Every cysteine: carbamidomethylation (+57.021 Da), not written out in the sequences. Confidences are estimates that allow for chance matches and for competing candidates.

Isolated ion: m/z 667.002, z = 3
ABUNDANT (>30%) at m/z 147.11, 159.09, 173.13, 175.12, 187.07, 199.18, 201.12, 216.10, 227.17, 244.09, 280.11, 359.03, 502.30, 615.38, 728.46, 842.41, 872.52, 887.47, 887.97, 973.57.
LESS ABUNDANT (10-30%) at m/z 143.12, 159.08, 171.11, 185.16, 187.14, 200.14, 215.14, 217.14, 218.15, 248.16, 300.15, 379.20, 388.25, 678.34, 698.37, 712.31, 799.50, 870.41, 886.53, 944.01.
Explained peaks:
y1	147.11
y2	218.15
y4	388.25
y5	502.30
y6	615.38
y7	728.46
y8	799.50
y9	886.53
y10	973.57
b6	712.31
y2-H2O	200.14
y2-NH3	201.12
a2	280.11
internal-GAS	216.10
internal-GEG	244.09
internal-IGE	300.15
Peptide: CFSFGIGEGASSALINGLAK
Estimated probability: 99%
Mods: only the fixed ones; Intensity explained: 39%; Cleavages seen: 10 of 19; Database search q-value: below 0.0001; Order taken from the database: C1-I6, G7-A10, G17-L18

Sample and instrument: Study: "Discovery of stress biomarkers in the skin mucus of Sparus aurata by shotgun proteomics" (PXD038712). Source species: Sparus aurata. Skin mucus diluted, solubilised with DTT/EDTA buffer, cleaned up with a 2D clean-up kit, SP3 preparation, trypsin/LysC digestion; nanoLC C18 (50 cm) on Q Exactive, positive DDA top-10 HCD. Conditions of this sample: material: skin mucus; treatment: hypoxia. Proteolysis was carried out with trypsin. Spectra were acquired on Q Exactive.